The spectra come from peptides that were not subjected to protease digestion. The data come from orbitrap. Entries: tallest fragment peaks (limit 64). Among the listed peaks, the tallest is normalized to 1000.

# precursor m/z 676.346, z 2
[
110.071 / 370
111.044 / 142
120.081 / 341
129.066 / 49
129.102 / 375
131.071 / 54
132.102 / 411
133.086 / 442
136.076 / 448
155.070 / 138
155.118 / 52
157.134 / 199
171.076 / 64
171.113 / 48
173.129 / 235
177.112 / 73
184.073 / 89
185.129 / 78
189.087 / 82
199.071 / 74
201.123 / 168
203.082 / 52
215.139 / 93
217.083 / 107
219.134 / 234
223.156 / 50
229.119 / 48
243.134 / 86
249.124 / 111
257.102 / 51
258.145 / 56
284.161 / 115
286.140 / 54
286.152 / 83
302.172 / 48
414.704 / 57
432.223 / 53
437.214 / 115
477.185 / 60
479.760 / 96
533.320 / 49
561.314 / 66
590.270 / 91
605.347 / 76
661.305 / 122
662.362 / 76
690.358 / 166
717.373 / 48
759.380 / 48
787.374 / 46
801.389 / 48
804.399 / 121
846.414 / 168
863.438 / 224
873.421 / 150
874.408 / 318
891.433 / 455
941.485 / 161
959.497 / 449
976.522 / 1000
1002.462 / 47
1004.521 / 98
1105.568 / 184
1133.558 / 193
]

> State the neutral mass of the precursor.
Neutral mass: 1350.677 Da; formula: (m/z − 1.00728) × 2.

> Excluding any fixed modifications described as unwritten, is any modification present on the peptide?
No modifications to list.

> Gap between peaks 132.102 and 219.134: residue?
For a gap of 87.032, the match is serine (S), with residue mass 87.032.

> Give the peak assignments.
976.522  a8+
891.433  b7+
132.102  y1+
120.081  immonium F
874.408  b7-NH3+
219.134  y2+
863.438  a7+
1133.558  b9+
1105.568  a9+
201.123  y2-H2O+
690.358  b5+
873.421  b7-H2O+
804.399  b6+
437.214  b7-H2O++
1004.521  b8+
286.152  b2+
662.362  a5+
561.314  b4+
533.320  a4+
787.374  b6-NH3+

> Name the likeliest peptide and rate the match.
REKFENSIESL, 0.99

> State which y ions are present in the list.
y1 and y2.

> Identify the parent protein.
Serine beta-lactamase-like protein LACTB, mitochondrial (LACTB, P83111), residues 295 to 305.